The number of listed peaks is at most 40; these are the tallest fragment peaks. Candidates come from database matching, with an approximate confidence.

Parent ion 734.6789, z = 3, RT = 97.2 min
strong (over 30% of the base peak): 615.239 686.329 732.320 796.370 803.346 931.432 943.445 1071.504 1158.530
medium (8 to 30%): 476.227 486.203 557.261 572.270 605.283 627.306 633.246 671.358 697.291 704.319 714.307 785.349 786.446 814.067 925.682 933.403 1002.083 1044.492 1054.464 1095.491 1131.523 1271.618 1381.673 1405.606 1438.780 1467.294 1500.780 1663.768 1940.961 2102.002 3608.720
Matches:
#1 EVM[+15.9949]QEVAQLSQFDEELYK, good, 90%
Molecular formula: C96H148N22O35S | Precursor mass error: -2.2 ppm | Bonds covered: 8 of 17 | Organism: Homo sapiens | Order not shown by the fragments: E1-E5, D13-K18
Ions assigned:
| m/z | ion |
|---|---|
| 486.20 | b(4)-H2O |
| 615.24 | b(5)-H2O |
| 627.31 | y(10)-H2O^2+ |
| 633.25 | b(5) |
| 714.31 | b(6)-H2O |
| 732.32 | b(6) |
| 785.35 | b(7)-H2O |
| 796.37 | y(6) |
| 803.35 | b(7) |
| 931.43 | b(8) |
| 943.45 | y(7) |
| 1044.49 | b(9) |
| 1054.46 | y(8)-NH3 |
| 1071.50 | y(8) |
| 1131.52 | b(10) |
| 1158.53 | y(9) |
| 1271.62 | y(10) |
| 1381.67 | y(11)-H2O |

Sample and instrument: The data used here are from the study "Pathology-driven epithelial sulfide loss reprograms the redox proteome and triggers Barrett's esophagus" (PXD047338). Sample species: Homo sapiens. Sample conditions: material: esophageal biopsy. The peptides result from digestion with trypsin. Tandem mass spectra were obtained on timsTOF Pro 2.